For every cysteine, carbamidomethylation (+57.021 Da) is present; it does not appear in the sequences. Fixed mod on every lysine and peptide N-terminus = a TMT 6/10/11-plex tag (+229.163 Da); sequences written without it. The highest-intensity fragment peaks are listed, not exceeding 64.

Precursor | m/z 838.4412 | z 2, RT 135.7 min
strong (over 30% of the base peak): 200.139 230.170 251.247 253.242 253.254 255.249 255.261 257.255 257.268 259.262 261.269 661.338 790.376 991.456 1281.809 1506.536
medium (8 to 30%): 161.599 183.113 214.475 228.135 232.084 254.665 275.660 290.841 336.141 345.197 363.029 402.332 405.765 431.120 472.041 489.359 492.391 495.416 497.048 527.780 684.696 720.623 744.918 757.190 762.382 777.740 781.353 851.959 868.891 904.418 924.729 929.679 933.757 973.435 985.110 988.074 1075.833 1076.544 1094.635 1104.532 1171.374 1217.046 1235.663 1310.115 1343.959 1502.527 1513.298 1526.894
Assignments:
y2-H2O: 228.135
cleaved tag: 230.170
b1: 345.197
b4: 661.338
a5: 762.382
b5: 790.376
b6: 904.418
b7-H2O: 973.435
b7: 991.456
a8: 1076.544
b8: 1104.532
Peptide: DTTNENSLVLNIN
Confidence in the match: very high
Precursor error: +3.0 ppm
Bond coverage: 6 of 12
Specificity: one end was not made by the enzyme

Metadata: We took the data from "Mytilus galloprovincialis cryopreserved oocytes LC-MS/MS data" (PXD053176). The sample comes from Mytilus galloprovincialis. Proteolytic enzyme: trypsin. The mass spectrometer used for acquisition was LTQ Orbitrap Elite.